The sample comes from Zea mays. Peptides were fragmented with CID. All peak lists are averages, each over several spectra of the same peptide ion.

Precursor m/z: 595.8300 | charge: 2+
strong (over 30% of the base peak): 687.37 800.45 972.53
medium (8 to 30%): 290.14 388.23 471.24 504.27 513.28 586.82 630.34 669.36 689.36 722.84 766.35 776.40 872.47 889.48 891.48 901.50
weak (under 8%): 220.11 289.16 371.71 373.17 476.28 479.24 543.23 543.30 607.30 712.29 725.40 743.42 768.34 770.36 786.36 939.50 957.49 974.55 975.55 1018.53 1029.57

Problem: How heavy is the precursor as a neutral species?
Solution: Using (m/z − 1.00728) × 2, the mass is 1189.645 Da.

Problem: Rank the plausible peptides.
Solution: {"FAATLGELVGGR": 0.99}

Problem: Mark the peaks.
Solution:
* 289.16 = y3
* 290.14 = b3
* 373.17 = b4-H2O
* 388.23 = y4
* 476.28 = a5
* 504.27 = b5
* 513.28 = y11-H2O^2+
* 586.82 = parent-H2O^2+
* 630.34 = y6
* 669.36 = y7-H2O
* 687.37 = y7
* 800.45 = y8
* 901.50 = y9
* 972.53 = y10

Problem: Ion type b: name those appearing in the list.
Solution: b3 and b5.

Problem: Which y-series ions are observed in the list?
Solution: y3, y4, y6, y7, y8, y9 and y10.

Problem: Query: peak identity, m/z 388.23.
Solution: You are looking at y4 at m/z 388.23, which corresponds to the last 4 residues (VGGR), charge 1+.